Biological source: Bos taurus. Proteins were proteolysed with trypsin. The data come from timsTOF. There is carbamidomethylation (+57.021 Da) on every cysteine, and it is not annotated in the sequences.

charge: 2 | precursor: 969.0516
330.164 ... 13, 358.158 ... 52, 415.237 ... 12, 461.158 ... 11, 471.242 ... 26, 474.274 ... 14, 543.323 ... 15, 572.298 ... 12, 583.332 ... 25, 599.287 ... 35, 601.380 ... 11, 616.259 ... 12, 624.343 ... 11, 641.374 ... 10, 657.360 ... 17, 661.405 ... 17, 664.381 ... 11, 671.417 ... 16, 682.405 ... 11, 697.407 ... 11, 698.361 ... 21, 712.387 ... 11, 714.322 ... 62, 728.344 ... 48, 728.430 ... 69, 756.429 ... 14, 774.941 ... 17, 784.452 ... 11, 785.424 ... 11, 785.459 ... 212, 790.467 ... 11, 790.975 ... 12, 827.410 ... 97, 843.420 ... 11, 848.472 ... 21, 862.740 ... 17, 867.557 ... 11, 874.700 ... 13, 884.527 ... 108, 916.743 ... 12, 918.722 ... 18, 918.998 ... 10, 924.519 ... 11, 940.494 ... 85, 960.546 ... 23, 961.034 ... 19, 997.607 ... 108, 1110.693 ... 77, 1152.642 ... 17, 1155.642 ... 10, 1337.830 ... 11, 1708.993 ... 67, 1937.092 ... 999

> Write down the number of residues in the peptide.
It has 18 residues.

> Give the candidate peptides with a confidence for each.
LDEIEQVILVGGATRVPK, 99%

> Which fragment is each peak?
1937.09: precursor | 785.46: y8 | 997.61: y10 | 884.53: y9 | 827.41: b7 | 940.49: b8 | 1110.69: y11 | 728.43: y7 | 1708.99: y16 | 358.16: b3 | 728.34: b6 | 471.24: b4 | 960.55: precursor-NH3^2 | 1152.64: b10 | 671.42: y6 | 330.16: a3 | 790.98: y15^2 M+1 | 1337.83: y13 | 790.47: y15^2